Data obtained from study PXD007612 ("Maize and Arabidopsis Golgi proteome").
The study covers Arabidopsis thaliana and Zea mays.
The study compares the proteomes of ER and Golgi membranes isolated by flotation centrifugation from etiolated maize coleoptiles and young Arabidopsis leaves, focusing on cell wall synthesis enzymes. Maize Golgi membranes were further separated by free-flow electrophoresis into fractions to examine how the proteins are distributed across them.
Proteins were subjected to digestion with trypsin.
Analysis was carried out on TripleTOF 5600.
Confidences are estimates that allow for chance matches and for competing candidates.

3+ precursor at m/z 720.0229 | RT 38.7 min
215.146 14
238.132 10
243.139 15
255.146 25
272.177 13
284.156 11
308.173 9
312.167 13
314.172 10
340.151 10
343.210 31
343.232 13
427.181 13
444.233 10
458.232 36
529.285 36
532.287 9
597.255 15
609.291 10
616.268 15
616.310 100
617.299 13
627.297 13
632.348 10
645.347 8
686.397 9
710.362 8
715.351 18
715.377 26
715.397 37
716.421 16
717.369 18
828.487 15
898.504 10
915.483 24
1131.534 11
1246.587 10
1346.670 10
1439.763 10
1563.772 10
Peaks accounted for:
| m/z | ion |
|---|---|
| 272.18 | y2 |
| 343.21 | y3 |
| 458.23 | y4 |
| 529.29 | y5 |
| 616.31 | y6 |
| 715.38 | y7 |
| 828.49 | y8 |
| 915.48 | y9 |
| 1131.53 | y11 |
| 1246.59 | y12 |
| 255.15 | y2-NH3 |
| 627.30 | b6-H2O |
| 243.14 | int. EL |
| 314.17 | int. AEL |
| 427.18 | int. PVDD |
Call: TTAELEAPVDDTSLVSADAPR
Match probability: 0.99
Modified residues: none | Chemical formula: C90H148N24O37 | Monoisotopic mass: 2157.0437 Da | Mass error: +1.5 ppm | Intensity explained: 54% | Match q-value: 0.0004